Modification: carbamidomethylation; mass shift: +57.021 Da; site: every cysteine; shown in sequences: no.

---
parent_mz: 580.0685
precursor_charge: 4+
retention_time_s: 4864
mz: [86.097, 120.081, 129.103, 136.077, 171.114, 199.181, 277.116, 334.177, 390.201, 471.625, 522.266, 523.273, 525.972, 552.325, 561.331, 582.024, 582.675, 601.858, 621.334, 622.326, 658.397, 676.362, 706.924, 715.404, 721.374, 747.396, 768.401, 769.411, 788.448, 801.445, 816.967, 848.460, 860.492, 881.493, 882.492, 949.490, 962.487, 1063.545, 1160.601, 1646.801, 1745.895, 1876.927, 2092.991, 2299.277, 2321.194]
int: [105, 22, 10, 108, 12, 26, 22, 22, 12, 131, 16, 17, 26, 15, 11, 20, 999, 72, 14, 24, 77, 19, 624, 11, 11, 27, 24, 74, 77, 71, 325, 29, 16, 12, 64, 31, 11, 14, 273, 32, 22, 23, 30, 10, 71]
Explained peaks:
| m/z | ion |
|---|---|
| 561.331 | y5 |
| 676.362 | y6 +D |
| 747.396 | y7 +A |
| 860.492 | y8 +L |
| 129.103 | y1-H2O |
| 86.097 | immonium L/I |
| 120.081 | immonium F |
Rank 1: QQIIKTDGKPNFSLADFVAPK [60%]
Precursor neutral mass: 2316.245 Da
Apparently also in the isolation window: FEIFVYSPR, charge 2, m/z 579.30; its peaks: b2 277.116, b3 390.201, y4 522.266, y5 621.334, y6 768.401, y7 881.493

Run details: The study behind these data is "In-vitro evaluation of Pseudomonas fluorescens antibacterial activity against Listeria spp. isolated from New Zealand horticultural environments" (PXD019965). Source organism: Pseudomonas fluorescens. The sample: material: cells; medium: BHI broth; time: 24 h growth; extract: whole-cell lysate, tryptic digest. The peptides result from digestion with trypsin. The instrument in this experiment was TripleTOF 6600.